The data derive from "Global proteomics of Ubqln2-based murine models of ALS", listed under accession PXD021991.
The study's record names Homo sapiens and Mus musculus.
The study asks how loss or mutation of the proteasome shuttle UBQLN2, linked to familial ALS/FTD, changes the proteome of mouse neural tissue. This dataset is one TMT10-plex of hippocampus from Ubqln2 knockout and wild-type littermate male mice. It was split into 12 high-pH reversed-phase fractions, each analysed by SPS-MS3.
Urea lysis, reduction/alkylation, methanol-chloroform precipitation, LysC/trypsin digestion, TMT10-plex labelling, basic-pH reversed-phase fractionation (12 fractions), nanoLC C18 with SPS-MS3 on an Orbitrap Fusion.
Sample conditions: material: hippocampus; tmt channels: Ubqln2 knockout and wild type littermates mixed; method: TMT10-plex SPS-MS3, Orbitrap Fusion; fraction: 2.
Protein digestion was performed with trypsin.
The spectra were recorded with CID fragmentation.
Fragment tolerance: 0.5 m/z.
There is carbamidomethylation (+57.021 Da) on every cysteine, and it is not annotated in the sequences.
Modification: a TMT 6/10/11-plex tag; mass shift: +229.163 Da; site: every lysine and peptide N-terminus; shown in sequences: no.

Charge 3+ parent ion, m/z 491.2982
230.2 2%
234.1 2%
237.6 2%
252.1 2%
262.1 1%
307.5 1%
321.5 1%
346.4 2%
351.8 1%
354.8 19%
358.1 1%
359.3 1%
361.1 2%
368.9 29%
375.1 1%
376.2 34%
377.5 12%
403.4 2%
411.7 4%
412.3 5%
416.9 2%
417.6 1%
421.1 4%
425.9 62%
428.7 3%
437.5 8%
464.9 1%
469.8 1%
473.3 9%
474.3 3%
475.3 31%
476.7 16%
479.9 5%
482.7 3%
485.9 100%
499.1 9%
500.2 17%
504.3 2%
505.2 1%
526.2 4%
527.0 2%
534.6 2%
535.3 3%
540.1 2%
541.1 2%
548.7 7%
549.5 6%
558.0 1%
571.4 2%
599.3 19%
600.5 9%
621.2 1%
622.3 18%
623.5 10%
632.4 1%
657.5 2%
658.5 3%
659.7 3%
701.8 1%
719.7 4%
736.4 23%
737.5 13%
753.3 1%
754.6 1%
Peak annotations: y1 +K (376.2), y2 +V (475.3), y3 +F (622.3), b3 +QQL (599.3), b5²⁺ +HN (425.9), b6²⁺ +F (499.1), a3 (571.4), y4²⁺ or b4²⁺ (368.9), y4 or b4 (736.4), b3 iso1 (600.5)
Peptide call: QQLHNFVK [0.99]
Modifications: only the fixed ones | Error: +1.0 ppm | Bonds covered: 4 of 7 | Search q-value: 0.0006 | Protein match: Arf-GAP with coiled-coil, ANK repeat and PH domain-containing protein (Acap3, Q6NXL5) | Protein positions: 105-112 | Protein's organism: Mus musculus | Observed mass: 1470.873 Da